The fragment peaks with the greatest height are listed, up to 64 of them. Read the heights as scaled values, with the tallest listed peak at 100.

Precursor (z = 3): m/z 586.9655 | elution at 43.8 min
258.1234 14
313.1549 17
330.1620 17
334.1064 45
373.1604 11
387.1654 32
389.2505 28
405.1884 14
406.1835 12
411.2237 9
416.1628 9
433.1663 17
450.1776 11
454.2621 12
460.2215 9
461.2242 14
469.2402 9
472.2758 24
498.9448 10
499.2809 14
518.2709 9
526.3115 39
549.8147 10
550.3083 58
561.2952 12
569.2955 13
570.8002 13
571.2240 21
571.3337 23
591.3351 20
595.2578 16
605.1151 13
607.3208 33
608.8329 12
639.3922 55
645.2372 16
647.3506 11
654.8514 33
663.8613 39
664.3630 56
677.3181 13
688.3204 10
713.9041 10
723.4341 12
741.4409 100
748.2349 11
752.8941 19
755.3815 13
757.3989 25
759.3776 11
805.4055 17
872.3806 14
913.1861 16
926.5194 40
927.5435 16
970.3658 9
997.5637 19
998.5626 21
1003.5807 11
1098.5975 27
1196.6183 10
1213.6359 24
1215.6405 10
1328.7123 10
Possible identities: {"MDSVIDTAWTIHTLR": "99%"}
Chemical formula: C77H123N21O24S
Precursor error: -1.4 ppm
Explained intensity: 39%
Backbone bonds with an ion: 9 of 14
From protein: DUF2170 domain-containing protein (CCNA_02448, A0A0H3C934)
Species: Caulobacter vibrioides
Observed mass: 1757.875 Da
Peptide ends: one end was not made by the enzyme
Labelled peaks:
  389.25 y3+
  526.31 y4+
  639.39 y5+
  926.52 y7+
  997.56 y8+
  499.28 y8++
  1098.60 y9+
  549.81 y9++
  1213.64 y10+
  607.32 y10++
  663.86 y11++
  334.11 b3+
  1196.62 y10-NH3+
  654.85 y11-H2O++
  460.22 int(TAWT)
  664.36 y11++ isotope
  998.56 y8+ isotope

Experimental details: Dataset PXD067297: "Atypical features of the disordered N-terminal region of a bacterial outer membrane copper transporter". The specimen is from Caulobacter vibrioides NA1000. Recorded for this sample: strain: NA1000; medium: PYE. Digestion: trypsin. The instrument used was timsTOF Pro.